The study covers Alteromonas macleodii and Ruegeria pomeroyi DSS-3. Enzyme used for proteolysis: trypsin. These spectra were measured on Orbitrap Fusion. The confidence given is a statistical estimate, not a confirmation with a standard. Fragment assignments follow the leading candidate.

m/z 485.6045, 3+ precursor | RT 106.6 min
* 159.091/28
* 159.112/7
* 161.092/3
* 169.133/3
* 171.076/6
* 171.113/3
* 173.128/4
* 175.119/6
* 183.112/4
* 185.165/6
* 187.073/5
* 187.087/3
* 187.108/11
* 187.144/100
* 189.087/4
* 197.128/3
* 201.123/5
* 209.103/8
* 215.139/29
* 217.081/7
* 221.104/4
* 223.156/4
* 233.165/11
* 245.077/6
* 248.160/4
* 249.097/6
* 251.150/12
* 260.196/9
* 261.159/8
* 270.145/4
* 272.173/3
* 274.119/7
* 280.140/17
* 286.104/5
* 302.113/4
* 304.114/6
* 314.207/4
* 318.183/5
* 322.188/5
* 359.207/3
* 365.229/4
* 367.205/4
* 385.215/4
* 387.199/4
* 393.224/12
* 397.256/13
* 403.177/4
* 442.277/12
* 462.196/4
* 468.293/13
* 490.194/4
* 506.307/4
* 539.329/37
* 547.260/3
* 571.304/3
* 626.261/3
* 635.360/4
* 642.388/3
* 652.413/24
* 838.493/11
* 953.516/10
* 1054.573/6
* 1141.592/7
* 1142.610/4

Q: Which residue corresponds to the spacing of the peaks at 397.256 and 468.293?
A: The residue matching the gap of 71.037 is alanine (A), residue mass 71.037.

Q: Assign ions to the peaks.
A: y2 (260.20), y3 (397.26), y4 (468.29), y5 (539.33), y6 (652.41), y7 (838.49), y8 (953.52), y9 (1054.57), y10 (1141.59), y10^2 (571.30), b2 (215.14), b3 (314.21), b2-H2O (197.13), a2 (187.14), VS-CO internal (159.11), ST-CO internal (161.09), ST-H2O internal (171.08), VS internal (187.11), ST internal (189.09), AH internal (209.10), TD internal (217.08), HL-CO internal (223.16), HL internal (251.15), DW-CO internal (274.12), AAH internal (280.14), STD-H2O internal (286.10), DW internal (302.11), STD internal (304.11), AHL internal (322.19), LAAH internal (393.22), STDW internal (490.19), W immonium (159.09)

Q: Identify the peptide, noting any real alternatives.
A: TLVSTDWLAAHLK
ID confidence: near certain, 99%